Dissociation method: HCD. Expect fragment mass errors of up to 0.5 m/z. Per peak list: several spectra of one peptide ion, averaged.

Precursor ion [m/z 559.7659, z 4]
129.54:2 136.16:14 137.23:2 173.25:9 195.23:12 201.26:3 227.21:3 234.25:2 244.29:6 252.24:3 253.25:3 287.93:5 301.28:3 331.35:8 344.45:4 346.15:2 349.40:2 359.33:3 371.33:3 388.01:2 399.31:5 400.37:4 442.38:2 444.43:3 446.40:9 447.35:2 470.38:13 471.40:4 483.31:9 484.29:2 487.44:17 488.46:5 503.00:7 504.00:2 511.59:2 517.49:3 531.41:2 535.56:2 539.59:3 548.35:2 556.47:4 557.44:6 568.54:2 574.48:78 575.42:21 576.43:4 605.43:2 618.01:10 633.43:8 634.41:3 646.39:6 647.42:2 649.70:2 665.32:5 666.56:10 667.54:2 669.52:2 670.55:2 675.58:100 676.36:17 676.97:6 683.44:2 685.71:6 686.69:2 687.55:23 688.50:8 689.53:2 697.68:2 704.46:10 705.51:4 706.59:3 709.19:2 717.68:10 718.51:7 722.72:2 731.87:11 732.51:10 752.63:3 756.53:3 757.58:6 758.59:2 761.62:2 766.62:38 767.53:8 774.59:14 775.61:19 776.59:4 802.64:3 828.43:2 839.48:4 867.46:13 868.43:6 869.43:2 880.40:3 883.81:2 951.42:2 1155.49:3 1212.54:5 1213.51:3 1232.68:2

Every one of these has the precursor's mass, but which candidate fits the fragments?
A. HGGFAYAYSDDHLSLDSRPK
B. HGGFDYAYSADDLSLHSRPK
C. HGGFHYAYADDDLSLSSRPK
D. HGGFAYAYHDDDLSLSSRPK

D, which is HGGFAYAYHDDDLSLSSRPK. In terms of matched b and y ions, the counts are 22 for A, 13 for B, 24 for C and 32 for D.

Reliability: 0.99
Annotation: immonium Y (136.16) | b2 (195.23) | b3-18 (234.25) | y2 (244.29) | b3 (252.24) | a4 (371.33) | b4 (399.31) | a5 (442.38) | y8^2 (444.43) | b5 (470.38) | b5 M+1 (471.40) | y4 (487.44) | y4 M+1 (488.46) | y5-18 (556.47) | y5-17 (557.44) | y5 (574.48) | y5 M+1 (575.42) | a6 (605.43) | b11^2 (618.01) | b6 (633.43) | b6 M+1 (634.41) | b12-18^2 (666.56) | y6-17 (670.55) | b12^2 (675.58) | y12^2 (685.71) | y6 (687.55) | y6 M+1 (688.50) | b7 (704.46) | b7 M+1 (705.51) | b13^2 (731.87) | y7-18 (756.53) | y7-17 (757.58) | y7-17 M+1 (758.59) | b14-18^2 (766.62) | y7 (774.59) | b14^2 (775.61) | y14^2 (802.64) | b8 (867.46) | b8 M+1 (868.43) | y11 (1232.68)